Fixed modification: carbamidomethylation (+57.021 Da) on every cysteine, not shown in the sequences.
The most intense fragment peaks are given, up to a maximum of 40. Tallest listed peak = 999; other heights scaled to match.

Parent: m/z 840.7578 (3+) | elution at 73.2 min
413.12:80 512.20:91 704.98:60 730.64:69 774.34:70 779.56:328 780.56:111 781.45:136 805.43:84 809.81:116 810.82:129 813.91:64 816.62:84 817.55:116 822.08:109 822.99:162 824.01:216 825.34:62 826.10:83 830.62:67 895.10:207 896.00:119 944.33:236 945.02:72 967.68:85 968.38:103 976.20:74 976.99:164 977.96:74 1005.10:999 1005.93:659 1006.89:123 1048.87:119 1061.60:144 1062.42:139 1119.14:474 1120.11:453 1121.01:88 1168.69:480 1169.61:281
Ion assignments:
mz,ion
730.64,y(13) 2+
830.62,y(15) 2+
895.10,y(16) 2+
1005.10,y(18) 2+
1119.14,y(20) 2+
1168.69,y(21) 2+
779.56,y(21) 3+
512.20,b(5)
822.99,b(16) 2+
967.68,y(17)-H2O 2+
813.91,b(16)-H2O 2+
1061.60,b(10) or y(19) 2+
Candidate: ALVDLGYEVTTIQGALNNDDRDK (prob. 90%)
Chemical formula: C107H174N30O40; Error: +0.5 ppm; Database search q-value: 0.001; Observed mass: 2519.252 Da

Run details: Cleaved with trypsin. For these spectra the fragmentation method was CID. Fragments were measured at unit resolution, so match them within 0.5 m/z.